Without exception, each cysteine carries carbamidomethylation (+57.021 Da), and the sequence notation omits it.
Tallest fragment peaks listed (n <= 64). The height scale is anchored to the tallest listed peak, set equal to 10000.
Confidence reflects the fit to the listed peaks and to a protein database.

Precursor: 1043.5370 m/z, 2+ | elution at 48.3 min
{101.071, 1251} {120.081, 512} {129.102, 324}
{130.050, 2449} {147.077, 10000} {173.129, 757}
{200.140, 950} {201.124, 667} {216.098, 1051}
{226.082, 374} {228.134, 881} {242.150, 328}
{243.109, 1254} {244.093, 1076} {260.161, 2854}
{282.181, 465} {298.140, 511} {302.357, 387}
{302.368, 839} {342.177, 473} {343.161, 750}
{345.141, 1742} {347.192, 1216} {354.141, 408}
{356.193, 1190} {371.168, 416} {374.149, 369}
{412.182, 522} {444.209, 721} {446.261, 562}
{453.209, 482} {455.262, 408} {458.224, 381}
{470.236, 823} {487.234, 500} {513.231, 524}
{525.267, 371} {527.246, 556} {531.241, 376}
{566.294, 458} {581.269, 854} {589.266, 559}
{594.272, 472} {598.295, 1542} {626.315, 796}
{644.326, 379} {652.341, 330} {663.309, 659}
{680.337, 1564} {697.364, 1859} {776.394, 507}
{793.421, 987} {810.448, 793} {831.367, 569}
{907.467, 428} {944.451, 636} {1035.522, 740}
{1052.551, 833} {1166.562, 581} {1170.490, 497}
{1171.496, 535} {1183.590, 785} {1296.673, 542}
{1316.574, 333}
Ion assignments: [(147.077, "y_1"), (260.161, "y_2"), (347.192, "y_3"), (446.261, "y_4"), (228.134, "b_2"), (356.193, "b_3"), (470.236, "b_4"), (598.295, "b_5"), (697.364, "b_6"), (810.448, "b_7"), (1052.551, "b_9"), (1183.590, "b_10"), (1296.673, "b_11"), (130.050, "y_1-NH3"), (242.150, "y_2-H2O"), (453.209, "b_4-NH3"), (581.269, "b_5-NH3"), (680.337, "b_6-NH3"), (793.421, "b_7-NH3"), (907.467, "b_8-NH3"), (1035.522, "b_9-NH3"), (1166.562, "b_10-NH3"), (200.140, "a_2"), (173.129, "int. SI-CO"), (201.124, "int. SI"), (216.098, "int. TN"), (226.082, "int. NE-H2O"), (243.109, "int. QN"), (244.093, "int. NE"), (342.177, "int. NQV"), (343.161, "int. NEV"), (345.141, "int. TNE"), (371.168, "int. QNQ"), (374.149, "int. NQM"), (444.209, "int. TNEV"), (455.262, "int. NQVL"), (458.224, "int. ITNE"), (487.234, "int. LNQM"), (101.071, "Imm-Q")]
Potential peptides:
  NLQNQVLNQMITNEVSIQ (confidence 0.99)
Modified residues: none
Chemical formula: C87H148N26O31S
Calculated mass: 2085.0525 Da
Error: +3.4 ppm
Intensity explained: 78%
Bond coverage: 13 of 17
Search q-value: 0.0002
Order not shown by the fragments: N1-L2, N8-Q9, T12-E14

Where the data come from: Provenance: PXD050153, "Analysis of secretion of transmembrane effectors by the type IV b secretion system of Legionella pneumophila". Origin (species): Legionella pneumophila. Sucrose gradient membrane fractionation into 12 fractions, optional 8 M urea extraction, SDS-PAGE, in-gel trypsin/chymotrypsin digestion; Easy-nLC 1200 reversed phase 57 or 87 min gradient, Q Exactive HF data-dependent HCD. Digestion: trypsin. Fragmentation type: HCD.